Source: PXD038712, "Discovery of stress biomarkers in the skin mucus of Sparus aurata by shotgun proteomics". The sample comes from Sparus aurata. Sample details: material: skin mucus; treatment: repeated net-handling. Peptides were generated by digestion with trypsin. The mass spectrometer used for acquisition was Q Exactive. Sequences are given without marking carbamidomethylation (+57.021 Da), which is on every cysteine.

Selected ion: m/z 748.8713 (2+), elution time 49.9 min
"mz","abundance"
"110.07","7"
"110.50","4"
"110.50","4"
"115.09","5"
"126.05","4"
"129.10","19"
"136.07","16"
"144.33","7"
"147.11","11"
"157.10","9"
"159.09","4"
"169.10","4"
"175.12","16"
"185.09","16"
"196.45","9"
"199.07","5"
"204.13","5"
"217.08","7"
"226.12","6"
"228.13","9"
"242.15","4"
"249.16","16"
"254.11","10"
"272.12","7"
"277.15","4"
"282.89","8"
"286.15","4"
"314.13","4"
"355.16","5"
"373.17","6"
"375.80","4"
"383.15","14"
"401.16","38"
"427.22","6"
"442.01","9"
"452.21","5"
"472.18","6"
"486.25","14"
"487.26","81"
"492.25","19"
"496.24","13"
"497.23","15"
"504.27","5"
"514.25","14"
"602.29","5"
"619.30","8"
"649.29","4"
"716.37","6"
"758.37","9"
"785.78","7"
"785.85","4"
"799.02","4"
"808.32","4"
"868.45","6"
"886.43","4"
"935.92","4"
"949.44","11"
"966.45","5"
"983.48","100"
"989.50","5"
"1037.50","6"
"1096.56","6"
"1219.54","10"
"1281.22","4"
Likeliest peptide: SPSELPQGVDPSQR
Reliability: 99%
Also possible: none
Modified residues: none; Molecular formula: C62H101N19O24; Precursor mass error: +0.9 ppm; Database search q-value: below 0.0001; Protein match: Villin like (VILL, A0A671X078); Position in protein: 865-878; Organism: Sparus aurata; Measured neutral mass: 1495.728 Da; Stretches of unproven order: S1-P2, G8-V9, P11-Q13
Interpreted peaks: {"a2": 157.10, "y1": 175.12, "b2": 185.09, "internal SE-18": 199.07, "internal SE": 217.08, "internal PQ": 226.12, "b3-18": 254.11, "b3": 272.12, "y2-17": 286.15, "internal PSE": 314.13, "a4": 373.17, "b4-18": 383.15, "b4": 401.16, "internal PSEL": 427.22, "a5": 486.25, "y4": 487.26, "y9^2": 492.25, "b5-18": 496.24, "internal PQGVD": 497.23, "b5": 514.25, "y5": 602.29, "y7": 758.37, "y8": 886.43, "y9-17": 966.45, "y9": 983.48, "y10": 1096.56}